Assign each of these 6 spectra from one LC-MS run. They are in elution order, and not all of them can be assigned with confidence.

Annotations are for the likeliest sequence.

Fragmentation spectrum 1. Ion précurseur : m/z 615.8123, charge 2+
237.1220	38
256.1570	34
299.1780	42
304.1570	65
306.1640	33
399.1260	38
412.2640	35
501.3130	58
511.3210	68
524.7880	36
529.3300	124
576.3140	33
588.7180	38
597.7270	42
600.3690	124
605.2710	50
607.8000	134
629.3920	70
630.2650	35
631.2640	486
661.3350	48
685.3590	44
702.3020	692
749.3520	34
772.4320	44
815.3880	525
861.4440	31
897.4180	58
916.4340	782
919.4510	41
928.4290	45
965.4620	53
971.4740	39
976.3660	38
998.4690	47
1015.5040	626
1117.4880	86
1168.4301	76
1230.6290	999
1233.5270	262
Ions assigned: 1230.6290 [p], 916.4340 [y(8)], 702.3020 [y(6)], 1015.5040 [y(9)], 815.3880 [y(7)], 631.2640 [y(5)], 600.3690 [b(6)], 529.3300 [b(5)], 511.3210 [b(5)-H2O], 304.1570 [y(2)], 998.4690 [y(9)-NH3]
Hits:
- SKVTIAPDDER | 0.99

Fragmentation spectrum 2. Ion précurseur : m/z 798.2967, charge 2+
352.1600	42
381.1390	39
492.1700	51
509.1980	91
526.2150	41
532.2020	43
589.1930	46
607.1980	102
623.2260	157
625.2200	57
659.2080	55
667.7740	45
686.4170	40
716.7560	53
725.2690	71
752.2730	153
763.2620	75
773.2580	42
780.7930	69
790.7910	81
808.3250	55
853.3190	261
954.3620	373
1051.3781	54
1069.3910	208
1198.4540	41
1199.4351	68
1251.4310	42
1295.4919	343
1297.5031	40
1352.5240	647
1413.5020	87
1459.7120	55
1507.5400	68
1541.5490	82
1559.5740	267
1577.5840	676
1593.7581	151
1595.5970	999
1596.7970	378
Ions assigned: 1595.5970 [p], 1352.5240 [y(12)], 954.3620 [y(8)], 1295.4919 [y(11)], 853.3190 [y(7)], 1069.3910 [y(9)], 623.2260 [y(5)], 752.2730 [y(6)], 509.1980 [b(5)-H2O], 725.2690 [b(7)-H2O], 625.2200 [b(6)-NH3], 1051.3781 [y(9)-H2O], 1198.4540 [y(10)], 381.1390 [b(4)-NH3]
Hits:
- ENGPEDTTQ(deam)DDDMK | 0.99

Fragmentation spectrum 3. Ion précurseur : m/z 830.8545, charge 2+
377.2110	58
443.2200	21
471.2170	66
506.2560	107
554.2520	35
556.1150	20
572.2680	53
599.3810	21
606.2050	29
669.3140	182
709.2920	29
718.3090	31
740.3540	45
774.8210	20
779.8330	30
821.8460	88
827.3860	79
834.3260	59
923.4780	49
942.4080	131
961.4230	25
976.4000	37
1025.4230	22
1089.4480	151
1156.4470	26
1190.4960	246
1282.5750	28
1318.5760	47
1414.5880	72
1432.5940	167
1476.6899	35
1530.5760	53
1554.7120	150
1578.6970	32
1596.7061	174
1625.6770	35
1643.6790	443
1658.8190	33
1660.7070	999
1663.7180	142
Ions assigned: 1660.7070 [p], 1190.4960 [y(10)], 669.3140 [y(5)], 1432.5940 [y(12)], 1089.4480 [y(9)], 942.4080 [y(8)], 506.2560 [y(4)], 821.8460 [p-H2O 2+], 827.3860 [y(7)], 1414.5880 [y(12)-H2O], 471.2170 [b(4)], 834.3260 [b(7)], 377.2110 [y(3)], 572.2680 [b(5)], 740.3540 [y(6)], 554.2520 [b(5)-H2O], 443.2200 [a(4)]
Hits:
- LDNQTM(ox)DSAYETTR | 0.99

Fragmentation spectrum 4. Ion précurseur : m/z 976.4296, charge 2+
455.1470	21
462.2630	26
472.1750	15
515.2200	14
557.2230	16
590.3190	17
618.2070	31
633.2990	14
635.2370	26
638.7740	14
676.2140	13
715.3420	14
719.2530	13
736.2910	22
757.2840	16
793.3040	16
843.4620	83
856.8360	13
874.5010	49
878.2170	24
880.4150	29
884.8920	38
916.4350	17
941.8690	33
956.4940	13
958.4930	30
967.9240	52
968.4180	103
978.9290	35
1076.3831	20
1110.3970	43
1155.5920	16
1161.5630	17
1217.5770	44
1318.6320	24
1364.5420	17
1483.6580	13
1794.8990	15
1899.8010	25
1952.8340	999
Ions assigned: 843.4620 [y(8)], 618.2070 [b(6)-NH3], 958.4930 [y(9)], 635.2370 [b(6)], 462.2630 [y(4)], 736.2910 [b(7)], 455.1470 [b(5)-NH3], 590.3190 [y(5)], 793.3040 [b(8)], 472.1750 [b(5)], 719.2530 [b(7)-NH3]
Hits:
- ANGNDYTGAEDPGVQSVTR as its M+1 isotope | 0.90

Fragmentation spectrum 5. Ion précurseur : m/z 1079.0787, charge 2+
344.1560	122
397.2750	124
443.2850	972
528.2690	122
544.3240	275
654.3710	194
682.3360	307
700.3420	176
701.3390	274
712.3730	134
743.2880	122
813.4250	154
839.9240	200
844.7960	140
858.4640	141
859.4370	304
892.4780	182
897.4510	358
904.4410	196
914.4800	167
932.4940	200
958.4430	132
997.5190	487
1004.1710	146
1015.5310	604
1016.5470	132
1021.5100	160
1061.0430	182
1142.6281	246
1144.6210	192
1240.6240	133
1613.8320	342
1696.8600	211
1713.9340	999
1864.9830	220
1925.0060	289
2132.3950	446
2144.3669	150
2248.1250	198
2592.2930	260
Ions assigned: 443.2850 [y(4)], 1015.5310 [b(11)], 997.5190 [b(11)-H2O], 897.4510 [b(10)-NH3], 1613.8320 [b(17)], 1925.0060 [b(20)], 544.3240 [y(5)], 1142.6281 [y(11)], 1696.8600 [b(18)-H2O], 932.4940 [y(9)], 654.3710 [b(7)-H2O], 914.4800 [b(10)], 813.4250 [y(8)-H2O], 712.3730 [y(7)-H2O], 397.2750 [b(4)], 344.1560 [internal NAGT]
Hits:
- LAIVSTSNAGTPLTTDATPLLT | 0.90

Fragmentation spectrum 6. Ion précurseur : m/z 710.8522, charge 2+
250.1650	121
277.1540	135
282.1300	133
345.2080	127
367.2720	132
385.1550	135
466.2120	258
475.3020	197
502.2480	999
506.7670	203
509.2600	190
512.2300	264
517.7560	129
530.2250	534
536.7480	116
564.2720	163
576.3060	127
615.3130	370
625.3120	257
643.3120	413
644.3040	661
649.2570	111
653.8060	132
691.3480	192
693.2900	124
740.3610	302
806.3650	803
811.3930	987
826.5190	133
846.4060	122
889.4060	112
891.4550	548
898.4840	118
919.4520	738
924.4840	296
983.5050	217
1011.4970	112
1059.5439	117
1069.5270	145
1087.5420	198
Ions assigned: 502.2480 [y(5)], 806.3650 [b(7)], 919.4520 [b(8)], 891.4550 [a(8)], 530.2250 [internal PVMSD], 643.3120 [internal PVMSDI], 1087.5420 [b(10)], 691.3480 [b(6)], 1069.5270 [b(10)-H2O], 277.1540 [b(2)], 1059.5439 [a(10)]
Hits:
- IYPVMSDIPALSD | 0.80
- other | 0.20

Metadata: Proteins were proteolysed with trypsin. Mass spectrometer: timsTOF Pro.